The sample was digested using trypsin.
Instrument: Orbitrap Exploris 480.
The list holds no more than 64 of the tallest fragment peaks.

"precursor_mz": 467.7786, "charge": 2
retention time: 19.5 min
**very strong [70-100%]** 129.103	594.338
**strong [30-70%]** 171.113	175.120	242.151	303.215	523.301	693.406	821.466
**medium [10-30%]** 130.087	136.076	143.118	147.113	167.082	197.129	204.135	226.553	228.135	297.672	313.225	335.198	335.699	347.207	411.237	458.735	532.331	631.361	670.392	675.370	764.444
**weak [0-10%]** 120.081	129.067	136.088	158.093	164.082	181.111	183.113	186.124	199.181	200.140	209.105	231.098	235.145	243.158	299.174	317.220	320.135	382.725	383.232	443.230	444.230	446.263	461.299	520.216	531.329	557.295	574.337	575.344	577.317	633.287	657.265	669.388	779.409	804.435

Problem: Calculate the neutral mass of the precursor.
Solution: 933.543 Da; that is (m/z − 1.00728) times 2.

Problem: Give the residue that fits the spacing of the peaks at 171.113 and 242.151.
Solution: They sit 71.038 apart, and that matches alanine (A) (residue mass 71.037).

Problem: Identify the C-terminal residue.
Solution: Arginine, written R.

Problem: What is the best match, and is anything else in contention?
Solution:
1) LGAVAGYKR: near certain, 99%

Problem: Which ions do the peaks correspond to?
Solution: 129.067 internal GA | 136.076 immonium Y | 143.118 a2 | 158.093 y1-NH3 | 171.113 b2 | 175.120 y1 | 228.135 internal GAV | 242.151 b3 | 297.672 y5^2 | 299.174 internal GAVA | 303.215 y2 | 347.207 y6^2 | 382.725 y7^2 | 411.237 y8^2 | 523.301 y4 | 577.317 y5-NH3 | 594.338 y5 | 693.406 y6 | 764.444 y7 | 804.435 y8-NH3 | 821.466 y8

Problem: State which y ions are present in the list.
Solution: y1, y2, y4, y5, y6, y7 and y8.